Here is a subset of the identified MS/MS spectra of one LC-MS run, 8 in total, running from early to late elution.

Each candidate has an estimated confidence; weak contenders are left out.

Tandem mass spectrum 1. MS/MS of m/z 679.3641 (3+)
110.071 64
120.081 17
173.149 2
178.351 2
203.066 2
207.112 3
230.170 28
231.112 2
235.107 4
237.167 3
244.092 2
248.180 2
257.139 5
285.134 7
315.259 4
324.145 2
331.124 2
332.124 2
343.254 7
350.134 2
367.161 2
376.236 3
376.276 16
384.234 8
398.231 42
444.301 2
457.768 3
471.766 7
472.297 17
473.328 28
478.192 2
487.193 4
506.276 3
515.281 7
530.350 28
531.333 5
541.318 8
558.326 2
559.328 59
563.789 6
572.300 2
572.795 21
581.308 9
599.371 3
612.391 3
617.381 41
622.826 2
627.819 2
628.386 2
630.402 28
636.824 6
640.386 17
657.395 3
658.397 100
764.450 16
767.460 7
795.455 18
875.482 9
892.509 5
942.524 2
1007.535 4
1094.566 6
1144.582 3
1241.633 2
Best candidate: [+229.1629]-IESVHFSDQFSGPK[+229.1629], 0.99
Molecular formula: C87[13C]8H144N20[15N]2O27
Matched intensity: 93%
Cleavages seen: 13 of 13
Measured neutral mass: 2035.070 Da
Peak assignments:
110.071 64 imm(H)
120.081 17 imm(F)
173.149 2 none
178.351 2 none
203.066 2 internal SD
207.112 3 internal FS-CO
230.170 28 cleaved tag
231.112 2 none
235.107 4 internal FS
237.167 3 y2(2+)
244.092 2 internal DQ
248.180 2 none
257.139 5 internal HF-CO
285.134 7 internal HF
315.259 4 a1
324.145 2 none
331.124 2 internal SDQ
332.124 2 internal FSD-H2O
343.254 7 b1
350.134 2 internal FSD
367.161 2 none
376.236 3 none
376.276 16 y1
384.234 8 none
398.231 42 b5(2+)
444.301 2 a2
457.768 3 none
471.766 7 b6(2+)
472.297 17 b2
473.328 28 y2
478.192 2 internal FSDQ
487.193 4 internal HFSD
506.276 3 b7-H2O(2+)
515.281 7 b7(2+)
530.350 28 y3
531.333 5 a3
541.318 8 b3-H2O
558.326 2 none
559.328 59 b3
563.789 6 b8-H2O(2+)
572.300 2 none
572.795 21 b8(2+)
581.308 9 none
599.371 3 y4-H2O
612.391 3 none
617.381 41 y4
622.826 2 none
627.819 2 b9-H2O(2+)
628.386 2 none
630.402 28 a4
636.824 6 b9(2+)
640.386 17 b4-H2O
657.395 3 none
658.397 100 b4
764.450 16 y5
767.460 7 a5
795.455 18 b5
875.482 9 y6-NH3
892.509 5 y6
942.524 2 b6
1007.535 4 y7
1094.566 6 y8
1144.582 3 b8
1241.633 2 y9

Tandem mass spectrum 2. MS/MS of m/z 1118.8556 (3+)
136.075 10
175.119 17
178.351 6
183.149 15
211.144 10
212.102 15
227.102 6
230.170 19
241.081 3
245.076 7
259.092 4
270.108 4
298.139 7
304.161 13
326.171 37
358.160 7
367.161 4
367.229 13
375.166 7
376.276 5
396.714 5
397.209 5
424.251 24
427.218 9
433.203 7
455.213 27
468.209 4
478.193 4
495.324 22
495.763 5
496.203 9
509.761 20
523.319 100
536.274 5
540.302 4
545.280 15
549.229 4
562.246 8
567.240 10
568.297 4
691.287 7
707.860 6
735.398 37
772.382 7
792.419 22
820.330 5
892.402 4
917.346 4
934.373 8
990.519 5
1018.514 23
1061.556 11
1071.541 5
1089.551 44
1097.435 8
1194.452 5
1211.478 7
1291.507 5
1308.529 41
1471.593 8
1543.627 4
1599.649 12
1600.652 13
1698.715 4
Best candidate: [+229.1629]-HGVPDGPEAPLDELVGAYPNYNEEEEER, 0.99
Molecular formula: C143[13C]4H217N36[15N]O53
Matched intensity: 94%
Cleavages seen: 22 of 27
Measured neutral mass: 3353.545 Da
Peak assignments:
136.075 10 imm(Y)
175.119 17 y1
178.351 6 none
183.149 15 internal PL-CO
211.144 10 internal PL
212.102 15 internal PN
227.102 6 internal PE
230.170 19 cleaved tag
241.081 3 internal EE-H2O
245.076 7 internal DE
259.092 4 internal EE
270.108 4 internal PDG
298.139 7 internal PEA
304.161 13 y2
326.171 37 internal PLD
358.160 7 internal LDE
367.161 4 internal PDGP
367.229 13 b1
375.166 7 internal YPN
376.276 5 none
396.714 5 b6(2+)
397.209 5 internal APLD
424.251 24 b2
427.218 9 none
433.203 7 y3
455.213 27 internal PLDE
468.209 4 none
478.193 4 none
495.324 22 a3
495.763 5 none
496.203 9 internal PDGPE
509.761 20 b8(2+)
523.319 100 b3
536.274 5 b9-H2O(2+)
540.302 4 none
545.280 15 b9(2+)
549.229 4 none
562.246 8 y4
567.240 10 internal PDGPEA
568.297 4 internal PLDEL
691.287 7 y5
707.860 6 b12(2+)
735.398 37 b5
772.382 7 b13(2+)
792.419 22 b6
820.330 5 y6
892.402 4 none
917.346 4 y7-NH3
934.373 8 y7
990.519 5 a8
1018.514 23 b8
1061.556 11 a9
1071.541 5 b9-H2O
1089.551 44 b9
1097.435 8 y8
1194.452 5 y9-NH3
1211.478 7 y9
1291.507 5 y10-NH3
1308.529 41 y10
1471.593 8 y11
1543.627 4 none
1599.649 12 y13
1600.652 13 y13 isotope
1698.715 4 y14

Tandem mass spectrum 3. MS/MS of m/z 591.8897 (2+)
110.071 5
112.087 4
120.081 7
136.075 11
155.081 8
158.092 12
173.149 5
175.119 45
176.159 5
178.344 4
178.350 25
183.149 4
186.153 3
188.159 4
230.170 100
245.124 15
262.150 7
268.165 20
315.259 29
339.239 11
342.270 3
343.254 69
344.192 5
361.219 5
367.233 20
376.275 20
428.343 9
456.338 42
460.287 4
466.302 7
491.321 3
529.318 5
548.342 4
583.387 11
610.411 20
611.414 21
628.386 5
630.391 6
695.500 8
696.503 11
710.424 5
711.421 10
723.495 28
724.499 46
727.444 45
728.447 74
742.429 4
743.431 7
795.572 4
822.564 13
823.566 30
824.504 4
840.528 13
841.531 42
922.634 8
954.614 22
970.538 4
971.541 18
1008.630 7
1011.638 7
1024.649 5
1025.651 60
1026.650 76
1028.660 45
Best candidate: [+229.1629]-LLPGLVVSR, 0.99
Molecular formula: C52[13C]4H100N13[15N]O13
Matched intensity: 45%
Cleavages seen: 8 of 8
Measured neutral mass: 1181.765 Da
Peak assignments:
110.071 5 none
112.087 4 imm(R-NH3)
120.081 7 none
136.075 11 none
155.081 8 none
158.092 12 y1-NH3
173.149 5 none
175.119 45 y1
176.159 5 none
178.344 4 none
178.350 25 none
183.149 4 none
186.153 3 none
188.159 4 none
230.170 100 cleaved tag
245.124 15 y2-NH3
262.150 7 y2
268.165 20 internal LPG
315.259 29 a1
339.239 11 none
342.270 3 none
343.254 69 b1
344.192 5 y3-NH3
361.219 5 y3
367.233 20 internal PGLV
376.275 20 none
428.343 9 a2
456.338 42 b2
460.287 4 y4
466.302 7 internal PGLVV
491.321 3 none
529.318 5 none
548.342 4 none
583.387 11 none
610.411 20 b4
611.414 21 none
628.386 5 none
630.391 6 y6
695.500 8 a5
696.503 11 none
710.424 5 y7-NH3
711.421 10 none
723.495 28 b5
724.499 46 none
727.444 45 y7
728.447 74 none
742.429 4 none
743.431 7 none
795.572 4 none
822.564 13 b6
823.566 30 none
824.504 4 none
840.528 13 y8
841.531 42 none
922.634 8 none
954.614 22 none
970.538 4 none
971.541 18 none
1008.630 7 none
1011.638 7 none
1024.649 5 none
1025.651 60 none
1026.650 76 none
1028.660 45 none

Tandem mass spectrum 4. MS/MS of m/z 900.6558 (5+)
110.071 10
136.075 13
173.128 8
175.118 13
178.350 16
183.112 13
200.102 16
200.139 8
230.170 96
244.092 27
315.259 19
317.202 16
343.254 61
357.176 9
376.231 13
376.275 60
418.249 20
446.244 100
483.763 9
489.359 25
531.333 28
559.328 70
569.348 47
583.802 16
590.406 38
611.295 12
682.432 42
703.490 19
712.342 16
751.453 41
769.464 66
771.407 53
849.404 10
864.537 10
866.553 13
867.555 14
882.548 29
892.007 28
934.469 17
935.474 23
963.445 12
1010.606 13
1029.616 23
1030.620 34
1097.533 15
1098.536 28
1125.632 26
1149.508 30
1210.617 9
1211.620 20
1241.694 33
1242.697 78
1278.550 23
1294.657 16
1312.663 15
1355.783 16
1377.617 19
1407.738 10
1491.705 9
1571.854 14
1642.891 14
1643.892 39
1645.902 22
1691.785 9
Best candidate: [+229.1629]-IPEISIQDMTAQVTSPSGK[+229.1629]THEAEIVEGENHTYC[+57.0215]IR, 0.90
Molecular formula: C187[13C]8H314N50[15N]2O65S2
Matched intensity: 37%
Cleavages seen: 15 of 35
Measured neutral mass: 4498.243 Da
Peak assignments:
110.071 10 imm(H)
136.075 13 imm(Y)
173.128 8 none
175.118 13 y1
178.350 16 none
183.112 13 none
200.102 16 none
200.139 8 none
230.170 96 cleaved tag
244.092 27 none
315.259 19 a1
317.202 16 none
343.254 61 b1
357.176 9 internal IQD
376.231 13 none
376.275 60 none
418.249 20 none
446.244 100 none
483.763 9 none
489.359 25 none
531.333 28 none
559.328 70 none
569.348 47 b3
583.802 16 none
590.406 38 none
611.295 12 y4
682.432 42 b4
703.490 19 none
712.342 16 y5
751.453 41 b5-H2O
769.464 66 b5
771.407 53 none
849.404 10 y6
864.537 10 b6-H2O
866.553 13 none
867.555 14 none
882.548 29 b6
892.007 28 none
934.469 17 none
935.474 23 none
963.445 12 y7
1010.606 13 b7
1029.616 23 none
1030.620 34 none
1097.533 15 none
1098.536 28 none
1125.632 26 b8
1149.508 30 y9
1210.617 9 none
1211.620 20 none
1241.694 33 none
1242.697 78 none
1278.550 23 y10
1294.657 16 none
1312.663 15 none
1355.783 16 none
1377.617 19 y11
1407.738 10 none
1491.705 9 none
1571.854 14 none
1642.891 14 none
1643.892 39 none
1645.902 22 none
1691.785 9 none
Further peaks fit a co-eluting peptide: [+229.1629]-SELPDYYLTIK[+229.1629] [z=2] - 376.275 (y1); 446.244 (b2); 489.359 (y2); 559.328 (b3); 590.406 (y3); 703.490 (y4); 771.407 (b5); 866.553 (y5); 934.469 (b6); 1029.616 (y6); 1097.533 (b7); 1210.617 (b8); 1241.694 (y8)

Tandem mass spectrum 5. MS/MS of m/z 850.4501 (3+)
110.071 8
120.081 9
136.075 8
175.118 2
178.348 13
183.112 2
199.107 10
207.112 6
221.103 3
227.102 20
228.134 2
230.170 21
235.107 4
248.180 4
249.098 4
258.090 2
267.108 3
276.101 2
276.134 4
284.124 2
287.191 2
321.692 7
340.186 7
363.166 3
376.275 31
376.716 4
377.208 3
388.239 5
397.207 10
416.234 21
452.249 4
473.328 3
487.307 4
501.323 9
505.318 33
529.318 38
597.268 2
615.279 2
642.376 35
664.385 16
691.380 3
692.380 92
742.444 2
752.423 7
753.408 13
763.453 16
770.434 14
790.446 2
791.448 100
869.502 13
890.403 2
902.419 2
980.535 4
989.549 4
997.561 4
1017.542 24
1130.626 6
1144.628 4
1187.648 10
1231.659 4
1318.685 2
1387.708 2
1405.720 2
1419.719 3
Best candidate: [+229.1629]-GEIYVPELGMSFQVQHEK[+229.1629], 0.99
Molecular formula: C110[13C]8H183N25[15N]2O33S
Matched intensity: 93%
Cleavages seen: 16 of 17
Measured neutral mass: 2548.328 Da
Peak assignments:
110.071 8 imm(H)
120.081 9 imm(F)
136.075 8 imm(Y)
175.118 2 none
178.348 13 none
183.112 2 none
199.107 10 internal PE-CO
207.112 6 internal SF-CO
221.103 3 none
227.102 20 internal PE
228.134 2 internal QV
230.170 21 cleaved tag
235.107 4 internal SF
248.180 4 none
249.098 4 internal HE-H2O
258.090 2 internal GMS-H2O
267.108 3 internal HE
276.101 2 internal GMS
276.134 4 internal FQ
284.124 2 none
287.191 2 b1
321.692 7 y3(2+)
340.186 7 internal PEL
363.166 3 internal SFQ
376.275 31 y1
376.716 4 y4-H2O(2+)
377.208 3 y4-NH3(2+)
388.239 5 a2
397.207 10 internal PELG
416.234 21 b2
452.249 4 none
473.328 3 none
487.307 4 y2-H2O
501.323 9 a3
505.318 33 y2
529.318 38 b3
597.268 2 none
615.279 2 internal PELGMS
642.376 35 y3
664.385 16 a4
691.380 3 none
692.380 92 b4
742.444 2 none
752.423 7 y4-H2O
753.408 13 y4-NH3
763.453 16 a5
770.434 14 y4
790.446 2 none
791.448 100 b5
869.502 13 y5
890.403 2 none
902.419 2 none
980.535 4 y6-NH3
989.549 4 a7
997.561 4 y6
1017.542 24 b7
1130.626 6 b8
1144.628 4 y7
1187.648 10 b9
1231.659 4 y8
1318.685 2 b10
1387.708 2 b11-H2O
1405.720 2 b11
1419.719 3 y10

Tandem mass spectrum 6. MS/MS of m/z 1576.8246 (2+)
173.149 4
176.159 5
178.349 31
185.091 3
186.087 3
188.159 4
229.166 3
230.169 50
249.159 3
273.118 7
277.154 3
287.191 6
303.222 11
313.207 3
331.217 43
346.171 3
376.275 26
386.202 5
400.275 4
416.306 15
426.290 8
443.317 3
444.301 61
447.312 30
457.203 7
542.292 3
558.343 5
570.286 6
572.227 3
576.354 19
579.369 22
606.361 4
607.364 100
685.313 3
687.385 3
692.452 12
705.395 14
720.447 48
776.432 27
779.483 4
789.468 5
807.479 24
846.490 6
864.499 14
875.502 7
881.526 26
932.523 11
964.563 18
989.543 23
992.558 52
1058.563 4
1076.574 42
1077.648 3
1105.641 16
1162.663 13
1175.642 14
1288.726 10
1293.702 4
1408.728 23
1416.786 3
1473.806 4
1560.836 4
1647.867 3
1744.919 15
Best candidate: [+229.1629]-TIYISGQIGMDPSSGQLVSGGVAEEAK[+229.1629], 0.99
Molecular formula: C131[13C]8H228N32[15N]2O46S
Matched intensity: 89%
Cleavages seen: 26 of 26
Measured neutral mass: 3151.635 Da
Peak assignments:
173.149 4 none
176.159 5 none
178.349 31 none
185.091 3 internal PS
186.087 3 internal GQ
188.159 4 none
229.166 3 none
230.169 50 cleaved tag
249.159 3 internal IY-CO
273.118 7 internal SGQ
277.154 3 internal IY
287.191 6 none
303.222 11 a1
313.207 3 none
331.217 43 b1
346.171 3 none
376.275 26 y1
386.202 5 internal ISGQ
400.275 4 none
416.306 15 a2
426.290 8 b2-H2O
443.317 3 none
444.301 61 b2
447.312 30 y2
457.203 7 internal PSSGQ
542.292 3 none
558.343 5 y3-H2O
570.286 6 internal PSSGQL
572.227 3 none
576.354 19 y3
579.369 22 a3
606.361 4 none
607.364 100 b3
685.313 3 none
687.385 3 y4-H2O
692.452 12 a4
705.395 14 y4
720.447 48 b4
776.432 27 y5
779.483 4 a5
789.468 5 b5-H2O
807.479 24 b5
846.490 6 b6-H2O
864.499 14 b6
875.502 7 y6
881.526 26 none
932.523 11 y7
964.563 18 a7
989.543 23 y8
992.558 52 b7
1058.563 4 y9-H2O
1076.574 42 y9
1077.648 3 a8
1105.641 16 b8
1162.663 13 b9
1175.642 14 y10
1288.726 10 y11
1293.702 4 b10
1408.728 23 b11
1416.786 3 y12
1473.806 4 y13
1560.836 4 y14
1647.867 3 y15
1744.919 15 y16

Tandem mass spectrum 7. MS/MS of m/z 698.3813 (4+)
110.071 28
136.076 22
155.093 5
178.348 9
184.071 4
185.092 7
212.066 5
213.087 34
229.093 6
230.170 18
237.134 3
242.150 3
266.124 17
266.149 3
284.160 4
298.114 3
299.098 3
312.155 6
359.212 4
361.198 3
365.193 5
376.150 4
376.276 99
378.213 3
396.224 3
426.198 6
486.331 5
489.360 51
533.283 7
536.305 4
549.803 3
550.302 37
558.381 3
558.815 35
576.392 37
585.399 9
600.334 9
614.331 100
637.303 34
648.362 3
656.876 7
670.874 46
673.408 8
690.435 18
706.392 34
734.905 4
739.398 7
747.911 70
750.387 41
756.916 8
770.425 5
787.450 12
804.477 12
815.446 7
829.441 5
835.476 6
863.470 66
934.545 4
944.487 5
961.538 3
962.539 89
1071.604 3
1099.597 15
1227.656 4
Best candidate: [+229.1629]-EYDLIVHQLATYPDVNNSIK[+229.1629], 0.99
Molecular formula: C121[13C]8H202N28[15N]2O38
Matched intensity: 87%
Cleavages seen: 16 of 19
Measured neutral mass: 2789.496 Da
Peak assignments:
110.071 28 imm(H)
136.076 22 imm(Y)
155.093 5 none
178.348 9 none
184.071 4 none
185.092 7 internal PD-CO
212.066 5 none
213.087 34 internal PD
229.093 6 internal NN
230.170 18 cleaved tag
237.134 3 internal VH
242.150 3 internal QL
266.124 17 internal HQ
266.149 3 none
284.160 4 none
298.114 3 none
299.098 3 none
312.155 6 internal PDV
359.212 4 b1
361.198 3 none
365.193 5 internal VHQ
376.150 4 internal YPD
376.276 99 y1
378.213 3 none
396.224 3 none
426.198 6 internal PDVN
486.331 5 none
489.360 51 y2
533.283 7 none
536.305 4 none
549.803 3 y8-NH3(2+)
550.302 37 b7(2+)
558.381 3 y3-H2O
558.815 35 none
576.392 37 y3
585.399 9 none
600.334 9 none
614.331 100 b8(2+)
637.303 34 b3
648.362 3 none
656.876 7 none
670.874 46 b9(2+)
673.408 8 y4-NH3
690.435 18 y4
706.392 34 b10(2+)
734.905 4 none
739.398 7 none
747.911 70 b11-H2O(2+)
750.387 41 b4
756.916 8 b11(2+)
770.425 5 none
787.450 12 y5-NH3
804.477 12 y5
815.446 7 none
829.441 5 b12-H2O(2+)
835.476 6 a5
863.470 66 b5
934.545 4 a6
944.487 5 b14(2+)
961.538 3 none
962.539 89 b6
1071.604 3 a7
1099.597 15 b7
1227.656 4 b8

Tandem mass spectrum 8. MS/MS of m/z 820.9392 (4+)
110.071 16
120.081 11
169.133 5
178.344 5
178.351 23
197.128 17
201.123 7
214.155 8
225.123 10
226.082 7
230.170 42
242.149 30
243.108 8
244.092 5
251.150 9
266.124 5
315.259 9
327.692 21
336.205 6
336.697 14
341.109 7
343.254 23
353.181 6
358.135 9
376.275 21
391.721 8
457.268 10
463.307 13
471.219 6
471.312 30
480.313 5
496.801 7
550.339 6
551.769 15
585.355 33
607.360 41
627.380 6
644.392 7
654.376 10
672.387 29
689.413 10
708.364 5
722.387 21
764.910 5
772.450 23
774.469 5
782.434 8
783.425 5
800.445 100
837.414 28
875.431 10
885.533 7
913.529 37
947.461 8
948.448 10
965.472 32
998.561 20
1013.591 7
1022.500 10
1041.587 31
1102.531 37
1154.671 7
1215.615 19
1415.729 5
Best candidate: [+229.1629]-IQNSQLQLQLNQDLSILHQDDGSSK[+229.1629], 0.99
Molecular formula: C134[13C]8H236N38[15N]2O48
Matched intensity: 78%
Cleavages seen: 19 of 24
Measured neutral mass: 3279.728 Da
Peak assignments:
110.071 16 imm(H)
120.081 11 none
169.133 5 none
178.344 5 none
178.351 23 none
197.128 17 none
201.123 7 internal LS
214.155 8 internal QL-CO
225.123 10 none
226.082 7 none
230.170 42 cleaved tag
242.149 30 internal QL
243.108 8 internal QN
244.092 5 internal QD
251.150 9 internal LH
266.124 5 internal HQ
315.259 9 a1
327.692 21 none
336.205 6 none
336.697 14 none
341.109 7 none
343.254 23 b1
353.181 6 y5-NH3(2+)
358.135 9 internal NQD
376.275 21 y1
391.721 8 none
457.268 10 none
463.307 13 y2
471.219 6 internal LNQD
471.312 30 b2
480.313 5 none
496.801 7 none
550.339 6 y3
551.769 15 y8(2+)
585.355 33 b3
607.360 41 y4
627.380 6 none
644.392 7 a4
654.376 10 b4-H2O
672.387 29 b4
689.413 10 none
708.364 5 y11(2+)
722.387 21 y5
764.910 5 y12(2+)
772.450 23 a5
774.469 5 none
782.434 8 b5-H2O
783.425 5 b5-NH3
800.445 100 b5
837.414 28 y6
875.431 10 none
885.533 7 a6
913.529 37 b6
947.461 8 y7-H2O
948.448 10 y7-NH3
965.472 32 y7
998.561 20 none
1013.591 7 a7
1022.500 10 none
1041.587 31 b7
1102.531 37 y8
1154.671 7 b8
1215.615 19 y9
1415.729 5 y11

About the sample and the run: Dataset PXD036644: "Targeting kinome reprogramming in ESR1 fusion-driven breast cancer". The study's record names Homo sapiens and Mus musculus. The proteins underwent trypsin digestion. Instrument used: LTQ Orbitrap. Fragmentation used: HCD.